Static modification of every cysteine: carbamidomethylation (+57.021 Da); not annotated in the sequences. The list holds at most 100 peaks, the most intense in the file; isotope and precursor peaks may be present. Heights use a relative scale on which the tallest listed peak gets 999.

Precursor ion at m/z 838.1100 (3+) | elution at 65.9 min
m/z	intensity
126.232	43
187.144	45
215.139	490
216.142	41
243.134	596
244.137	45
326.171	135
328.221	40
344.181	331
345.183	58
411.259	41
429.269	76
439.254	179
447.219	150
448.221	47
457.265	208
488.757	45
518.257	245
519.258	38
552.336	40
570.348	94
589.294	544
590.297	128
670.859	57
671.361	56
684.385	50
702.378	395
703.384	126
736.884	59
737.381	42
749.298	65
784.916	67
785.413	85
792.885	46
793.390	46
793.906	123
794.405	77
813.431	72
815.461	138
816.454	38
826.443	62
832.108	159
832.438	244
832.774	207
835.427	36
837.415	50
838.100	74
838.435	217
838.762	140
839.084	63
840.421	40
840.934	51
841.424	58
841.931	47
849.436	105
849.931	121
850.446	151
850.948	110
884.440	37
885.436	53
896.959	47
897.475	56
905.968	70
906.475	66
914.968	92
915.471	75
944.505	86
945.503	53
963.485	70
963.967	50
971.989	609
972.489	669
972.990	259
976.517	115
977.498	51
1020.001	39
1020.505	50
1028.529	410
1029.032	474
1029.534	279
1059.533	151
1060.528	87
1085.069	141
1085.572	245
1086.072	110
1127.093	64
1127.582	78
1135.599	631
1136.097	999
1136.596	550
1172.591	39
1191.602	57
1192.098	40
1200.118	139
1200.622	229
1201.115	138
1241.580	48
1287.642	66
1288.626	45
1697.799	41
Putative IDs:
- IETLINELNGKDIDELIAAGNEK, 99%
Modified residues: none
Explained intensity: 87%
Cleavages seen: 18 of 22
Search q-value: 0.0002
Protein match: Large ribosomal subunit protein P2A (rpp201, P08094)
Residues: 39-61
Species: Schizosaccharomyces pombe
Measured neutral mass: 2511.308 Da
Interpreted peaks: 1136.097 y21²⁺+i, 972.489 y18²⁺+i, 1135.599 y21²⁺, 971.989 y18²⁺, 243.134 b2, 1136.596 y21²⁺+2i, 589.294 y6, 215.139 a2, 1029.032 y19²⁺+i, 1028.529 y19²⁺, 702.378 y7, 344.181 b3, 1029.534 y19²⁺+2i, 972.990 y18²⁺+2i, 518.257 y5, 1085.572 y20²⁺+i, 832.438 prec-H2O³⁺+i, 1200.622 y22²⁺+i, 457.265 b4, 832.774 prec-H2O³⁺+2i, 439.254 b4-H2O, 832.108 prec-H2O³⁺, 850.446 y16²⁺, 1059.533 y10, 447.219 y4, 1085.069 y20²⁺, 1200.118 y22²⁺, 1201.115 y22²⁺+2i, 815.461 y8, 326.171 b3-H2O, 590.297 y6+i, 703.384 y7+i, 793.906 y15²⁺, 849.931 b15²⁺+i, 850.948 y16²⁺+i, 1086.072 y20²⁺+2i, 849.436 b15²⁺, 570.348 b5, 914.968 y17²⁺, 1060.528 y10+i, 944.505 y9, 785.413 b14²⁺+i, 794.405 y15²⁺+i, 429.269 a4, 915.471 y17²⁺+i, 813.431 b7, 905.968 b16²⁺, 963.485 y18-NH3²⁺, 784.916 b14²⁺, 1287.642 y12, 906.475 b16²⁺+i, 1127.093 y21-NH3²⁺, 736.884 y14²⁺, 345.183 b3+i, 670.859 b12²⁺, 1191.602 y22-NH3²⁺, 671.361 b12²⁺+i, 945.503 y9+i, 684.385 b6, 448.221 y4+i, 244.137 b2+i, 737.381 y14²⁺+i, 216.142 a2+i, 328.221 int. TLI, 840.421 b15-H2O²⁺, 552.336 b5-H2O, 1192.098 y22-NH3²⁺+i, 519.258 y5+i

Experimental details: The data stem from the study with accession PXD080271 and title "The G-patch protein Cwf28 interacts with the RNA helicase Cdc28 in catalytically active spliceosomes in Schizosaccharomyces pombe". Sample: Schizosaccharomyces pombe. Conditions of this sample: strain: h- cwf28-TAP::KanMX4; genotype: Cwf28 C-terminally TAP-tagged; material: tandem affinity purification eluate from cells; treatment: bait: Cwf28-TAP; medium: YE + 5S, 32 °C; extract: tandem affinity purification, tryptic digest. Protein digestion was performed with trypsin. Peptides were fragmented with HCD and the spectra were recorded on LTQ Orbitrap Elite.